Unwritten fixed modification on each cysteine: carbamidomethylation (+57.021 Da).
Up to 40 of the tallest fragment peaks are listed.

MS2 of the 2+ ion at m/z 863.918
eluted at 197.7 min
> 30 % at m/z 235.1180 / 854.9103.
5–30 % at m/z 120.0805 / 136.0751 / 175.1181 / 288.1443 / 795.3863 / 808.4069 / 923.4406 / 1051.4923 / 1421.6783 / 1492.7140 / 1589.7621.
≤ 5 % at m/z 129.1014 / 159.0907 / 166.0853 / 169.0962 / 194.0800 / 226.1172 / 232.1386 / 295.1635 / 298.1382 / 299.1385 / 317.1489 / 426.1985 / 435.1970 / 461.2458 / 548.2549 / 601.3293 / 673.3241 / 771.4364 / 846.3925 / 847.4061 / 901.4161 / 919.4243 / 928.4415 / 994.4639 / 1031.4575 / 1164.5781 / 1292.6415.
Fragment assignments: 120.0805 Imm-F | 169.0962 internal PA | 175.1181 y1 | 232.1386 y2 | 235.1180 b2 | 288.1443 b3-H2O | 298.1382 internal PAE | 426.1985 internal PAEQ | 435.1970 b4 | 548.2549 y5 | 795.3863 y14 2+ | 808.4069 y7 | 854.9103 p-H2O 2+ | 901.4161 b8-H2O | 919.4243 b8 | 923.4406 y8 | 1051.4923 y9 | 1164.5781 y10 | 1292.6415 y11 | 1421.6783 y12 | 1492.7140 y13 | 1589.7621 y14
Peptide call: HPAEQLQDFLNAMGR
Confidence in the match: firm, 99%
Modifications: none; Bond coverage: 11 of 14; Precursor neutral mass: 1725.821 Da

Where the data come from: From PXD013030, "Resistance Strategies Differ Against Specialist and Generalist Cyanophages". Protein cleavage by trypsin. Precursors were fragmented using HCD; instrument: Q Exactive.